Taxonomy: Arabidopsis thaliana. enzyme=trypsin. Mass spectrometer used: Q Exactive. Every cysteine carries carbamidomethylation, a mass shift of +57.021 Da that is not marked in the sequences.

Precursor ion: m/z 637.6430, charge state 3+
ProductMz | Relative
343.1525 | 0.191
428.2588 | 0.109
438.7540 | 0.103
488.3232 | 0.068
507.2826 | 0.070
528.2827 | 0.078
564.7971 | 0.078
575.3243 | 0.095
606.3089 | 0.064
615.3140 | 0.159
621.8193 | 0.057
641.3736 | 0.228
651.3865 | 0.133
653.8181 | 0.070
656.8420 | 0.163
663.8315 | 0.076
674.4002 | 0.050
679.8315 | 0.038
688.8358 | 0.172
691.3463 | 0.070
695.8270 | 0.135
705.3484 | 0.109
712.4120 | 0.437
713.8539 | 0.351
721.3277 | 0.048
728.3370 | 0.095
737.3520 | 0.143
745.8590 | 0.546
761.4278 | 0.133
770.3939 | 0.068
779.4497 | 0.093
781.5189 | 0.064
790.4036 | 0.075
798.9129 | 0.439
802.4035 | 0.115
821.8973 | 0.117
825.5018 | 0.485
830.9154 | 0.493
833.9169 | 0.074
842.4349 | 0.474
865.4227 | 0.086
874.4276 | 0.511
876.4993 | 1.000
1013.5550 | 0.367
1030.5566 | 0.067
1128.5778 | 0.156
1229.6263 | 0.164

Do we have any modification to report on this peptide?
Yes, modified as follows: oxidation on M6.

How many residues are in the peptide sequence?
Residue count: 16.

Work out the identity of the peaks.
y4 = 488.3232 | y5 = 651.3865 | y6 = 779.4497 | y7 = 876.4993 | y7²⁺ = 438.7540 | y8 = 1013.5550 | y8²⁺ = 507.2826 | y9 = 1128.5778 | y9²⁺ = 564.7971 | y10 = 1229.6263 | y10²⁺ = 615.3140 | y11²⁺ = 688.8358 | y12²⁺ = 745.8590 | y13²⁺ = 802.4035 | y14²⁺ = 830.9154 | y15²⁺ = 874.4276 | y6-H2O = 761.4278 | y10-H2O²⁺ = 606.3089 | y11-CH4SO²⁺ = 656.8420 | y11-H2O²⁺ = 679.8315 | y12-NH3²⁺ = 737.3520 | y14-CH4SO²⁺ = 798.9129 | y14-H2O²⁺ = 821.8973 | y15-CH4SO²⁺ = 842.4349 | y15-H2O²⁺ = 865.4227

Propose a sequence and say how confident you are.
YSGLNM[Oxidation]TDHPQYITVR (0.99)

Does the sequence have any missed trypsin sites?
None were missed.

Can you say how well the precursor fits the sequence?
From the calculated m/z, 637.6404, an error of +4.1 ppm follows.

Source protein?
7-hydroxymethyl chlorophyll a reductase, chloroplastic (HCAR, Q8GS60), residues 322 to 337; number of other genes with the same peptide: 3.